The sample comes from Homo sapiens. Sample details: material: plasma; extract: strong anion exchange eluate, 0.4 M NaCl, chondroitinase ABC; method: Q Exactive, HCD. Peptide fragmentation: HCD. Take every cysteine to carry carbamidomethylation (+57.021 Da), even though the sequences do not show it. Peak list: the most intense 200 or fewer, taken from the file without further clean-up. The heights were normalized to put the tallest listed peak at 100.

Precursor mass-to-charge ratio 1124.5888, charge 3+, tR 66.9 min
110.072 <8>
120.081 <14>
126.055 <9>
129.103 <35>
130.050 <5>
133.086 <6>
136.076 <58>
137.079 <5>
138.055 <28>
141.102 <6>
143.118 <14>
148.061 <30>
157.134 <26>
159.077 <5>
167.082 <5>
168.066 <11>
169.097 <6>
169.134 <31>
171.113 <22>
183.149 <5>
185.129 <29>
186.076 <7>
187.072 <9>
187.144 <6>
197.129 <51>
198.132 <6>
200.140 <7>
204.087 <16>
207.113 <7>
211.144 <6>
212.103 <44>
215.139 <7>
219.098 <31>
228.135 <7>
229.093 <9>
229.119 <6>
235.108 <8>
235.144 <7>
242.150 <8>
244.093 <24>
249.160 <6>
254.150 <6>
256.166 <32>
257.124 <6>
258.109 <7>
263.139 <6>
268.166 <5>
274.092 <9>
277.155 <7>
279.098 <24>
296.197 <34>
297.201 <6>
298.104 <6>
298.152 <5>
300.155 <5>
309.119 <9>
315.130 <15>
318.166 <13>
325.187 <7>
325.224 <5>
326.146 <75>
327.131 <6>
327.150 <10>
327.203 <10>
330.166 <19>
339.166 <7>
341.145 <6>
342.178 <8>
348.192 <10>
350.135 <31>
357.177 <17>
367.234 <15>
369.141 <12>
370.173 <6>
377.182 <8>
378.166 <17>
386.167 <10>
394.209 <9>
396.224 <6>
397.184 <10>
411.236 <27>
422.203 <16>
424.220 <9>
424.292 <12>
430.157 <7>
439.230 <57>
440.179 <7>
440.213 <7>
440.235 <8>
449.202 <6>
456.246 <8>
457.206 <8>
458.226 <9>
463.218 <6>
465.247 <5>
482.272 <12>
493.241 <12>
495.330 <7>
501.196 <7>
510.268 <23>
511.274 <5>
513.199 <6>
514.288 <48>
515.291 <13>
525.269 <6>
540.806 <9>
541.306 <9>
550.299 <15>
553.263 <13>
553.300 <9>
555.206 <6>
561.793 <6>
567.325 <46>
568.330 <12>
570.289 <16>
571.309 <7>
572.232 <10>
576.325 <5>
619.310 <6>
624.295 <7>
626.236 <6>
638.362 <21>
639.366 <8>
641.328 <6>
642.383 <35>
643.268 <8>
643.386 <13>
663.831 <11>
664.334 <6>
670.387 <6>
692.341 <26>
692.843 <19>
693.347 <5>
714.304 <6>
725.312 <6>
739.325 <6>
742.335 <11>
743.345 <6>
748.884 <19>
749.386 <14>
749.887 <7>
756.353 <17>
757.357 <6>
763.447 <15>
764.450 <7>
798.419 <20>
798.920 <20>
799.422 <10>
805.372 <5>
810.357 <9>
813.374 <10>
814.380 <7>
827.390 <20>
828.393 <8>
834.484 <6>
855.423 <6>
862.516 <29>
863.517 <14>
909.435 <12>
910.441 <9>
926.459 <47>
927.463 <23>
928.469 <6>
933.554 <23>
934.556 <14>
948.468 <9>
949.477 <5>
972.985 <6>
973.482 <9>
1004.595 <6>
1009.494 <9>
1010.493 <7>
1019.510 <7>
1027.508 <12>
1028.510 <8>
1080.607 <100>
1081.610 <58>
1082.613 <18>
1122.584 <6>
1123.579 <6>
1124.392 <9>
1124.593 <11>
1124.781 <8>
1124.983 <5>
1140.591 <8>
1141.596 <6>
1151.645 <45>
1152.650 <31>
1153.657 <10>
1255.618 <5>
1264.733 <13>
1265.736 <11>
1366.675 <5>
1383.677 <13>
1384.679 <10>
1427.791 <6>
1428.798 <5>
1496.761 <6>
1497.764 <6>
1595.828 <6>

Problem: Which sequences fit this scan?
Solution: AIAANEADAVTLDAGLVYDAYLAPNNLKPVVAE
Match confidence: confident, 99%
Next best: none close

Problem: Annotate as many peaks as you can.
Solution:
ion	m/z
y1	148.061
y2	219.098
y3	318.166
y5	514.288
y6	642.383
y10	1080.607
y10++	540.806
y11	1151.645
y11++	576.325
y12	1264.733
y13	1427.791
b2	185.129
b3	256.166
b4	327.203
b6	570.289
b7	641.328
b8	756.353
b9	827.390
b10	926.459
b11	1027.508
b12	1140.591
b13	1255.618
b15	1383.677
b16	1496.761
b17	1595.828
y1-H2O	130.050
y3-H2O	300.155
y11-H2O++	567.325
y15-H2O++	798.419
b5-NH3	424.220
b6-NH3	553.263
b7-NH3	624.295
b8-NH3	739.325
b9-NH3	810.357
b10-NH3	909.435
b11-H2O	1009.494
b12-H2O	1122.584
a2	157.134
int. AGL	242.150
int. DAG	244.093
int. AAN	257.124
int. ADA	258.109
int. PVV	296.197
int. ANE	315.130
int. KPV	325.224
int. PNN	326.146
int. TLD	330.166
int. NNL	342.178
int. AYL	348.192
int. YDA	350.135
int. ADAV	357.177
int. PVVA	367.234
int. VYD	378.166
int. AANE	386.167
int. LAPN	396.224
int. APNN	397.184
int. KPVV	424.292
int. NEAD	430.157
int. PNNL	439.230
int. VYDA	449.202
int. DAYL	463.218
int. YDAY	513.199
immonium Y	136.076
immonium Y isotope	137.079
int. PVV isotope	297.201
int. PNN isotope	327.150
int. PNNL isotope	440.235
y5 isotope	515.291
y10++ isotope	541.306
y6 isotope	643.386
b8 isotope	757.357
y15-H2O++ isotope	798.920
y15-H2O++ 2nd isotope	799.422
b9 isotope	828.393
b10-NH3 isotope	910.441
b10 isotope	927.463
b10 2nd isotope	928.469
b11-H2O isotope	1010.493
b11 isotope	1028.510
y10 isotope	1081.610
y10 2nd isotope	1082.613
b12-H2O isotope	1123.579
b12 isotope	1141.596
y11 isotope	1152.650
y11 2nd isotope	1153.657
y12 isotope	1265.736
b15 isotope	1384.679
y13 isotope	1428.798
b16 isotope	1497.764

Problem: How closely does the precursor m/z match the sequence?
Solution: With a calculated m/z of 1124.5838, the error comes to +4.4 ppm.

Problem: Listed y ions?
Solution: y1, y2, y3, y5, y6, y10, y11, y12 and y13.